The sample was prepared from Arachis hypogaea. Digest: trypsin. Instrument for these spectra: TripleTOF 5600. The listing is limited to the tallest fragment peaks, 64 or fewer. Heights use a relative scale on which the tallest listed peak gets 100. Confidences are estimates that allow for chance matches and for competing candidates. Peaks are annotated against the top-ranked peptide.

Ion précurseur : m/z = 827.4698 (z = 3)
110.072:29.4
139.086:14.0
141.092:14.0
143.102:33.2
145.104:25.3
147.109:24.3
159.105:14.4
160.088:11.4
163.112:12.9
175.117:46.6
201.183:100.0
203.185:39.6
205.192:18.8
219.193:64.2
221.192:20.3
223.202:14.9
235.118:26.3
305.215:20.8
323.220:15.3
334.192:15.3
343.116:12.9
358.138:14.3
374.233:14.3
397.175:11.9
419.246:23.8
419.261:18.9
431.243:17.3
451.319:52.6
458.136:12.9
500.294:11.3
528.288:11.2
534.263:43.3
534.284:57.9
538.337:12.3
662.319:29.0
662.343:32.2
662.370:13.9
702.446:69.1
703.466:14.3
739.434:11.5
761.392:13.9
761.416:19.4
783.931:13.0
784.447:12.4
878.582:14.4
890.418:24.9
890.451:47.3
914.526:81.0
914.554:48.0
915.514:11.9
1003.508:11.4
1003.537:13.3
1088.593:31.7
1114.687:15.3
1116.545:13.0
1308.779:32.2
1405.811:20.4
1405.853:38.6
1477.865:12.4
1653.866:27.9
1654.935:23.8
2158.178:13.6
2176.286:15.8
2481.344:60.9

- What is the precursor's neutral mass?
  Mass (neutral) 2479.388 Da, computed as (m/z − 1.00728) × 3.

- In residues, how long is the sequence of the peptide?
  16 amino acid residues.

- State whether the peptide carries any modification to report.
  Yes, it bears an iTRAQ 8-plex tag on the N-terminus and an iTRAQ 8-plex tag on K8.

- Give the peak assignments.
  175.117 (y1 +R); 702.446 (y6); 914.526 (y8 +PD); 1477.865 (y10 +MK(+304.21)); 739.434 (y10 2+); 419.261 (b1 +(+304.21)-N); 534.284 (b2 +D); 662.343 (b3 +Q); 761.416 (b4 +V); 890.451 (b5 +E); 1003.537 (b6 +L); 783.931 (b8 2+ +MK(+304.21)); 1116.545 (b7-H2O); 1088.593 (b14-NH3 2+); 305.215 (tag ion)

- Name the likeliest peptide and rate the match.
  (+304.21)-NDQVELMK(+304.21)PDTTVILR
Reliability: 99%